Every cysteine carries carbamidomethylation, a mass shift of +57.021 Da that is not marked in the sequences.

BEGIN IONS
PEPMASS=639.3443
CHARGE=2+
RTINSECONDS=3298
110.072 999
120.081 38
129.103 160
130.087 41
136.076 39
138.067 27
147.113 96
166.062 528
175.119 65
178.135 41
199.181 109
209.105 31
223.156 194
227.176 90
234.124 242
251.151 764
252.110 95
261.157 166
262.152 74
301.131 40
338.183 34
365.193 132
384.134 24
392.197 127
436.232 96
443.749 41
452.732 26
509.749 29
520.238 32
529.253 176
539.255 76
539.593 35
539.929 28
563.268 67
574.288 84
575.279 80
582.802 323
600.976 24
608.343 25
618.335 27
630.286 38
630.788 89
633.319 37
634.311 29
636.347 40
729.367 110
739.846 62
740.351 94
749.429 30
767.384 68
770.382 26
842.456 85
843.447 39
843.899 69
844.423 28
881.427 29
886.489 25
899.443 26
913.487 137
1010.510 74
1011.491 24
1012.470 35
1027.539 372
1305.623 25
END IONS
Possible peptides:
1. IHNAITVHMNK [99%]
Mods: none
Calculated monoisotopic mass: 1276.6710 Da
Precursor error: +2.4 ppm
Share of listed intensity explained: 63%
Bonds covered: 9 of 10
Protein's organism: Homo sapiens
Order taken from the database: T6-V7
Peak labels:
* 110.072 = Imm-H
* 129.103 = y(1)-H2O
* 130.087 = y(1)-NH3
* 147.113 = y(1)
* 223.156 = a(2)
* 251.151 = b(2)
* 252.110 = int. HN
* 261.157 = y(2)
* 338.183 = int. TVH
* 365.193 = b(3)
* 392.197 = y(3)
* 436.232 = b(4)
* 443.749 = b(8)++
* 529.253 = y(4)
* 574.288 = y(10)-NH3++
* 582.802 = y(10)++
* 729.367 = y(6)
* 749.429 = b(7)
* 842.456 = y(7)
* 886.489 = b(8)
* 913.487 = y(8)
* 1010.510 = y(9)-NH3
* 1027.539 = y(9)

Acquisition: Material from Homo sapiens was analysed. Sample conditions: material: cells; extract: HLA class I bound peptides (immunoprecipitation); fraction: SCX fraction 3. Spectra were acquired by HCD fragmentation.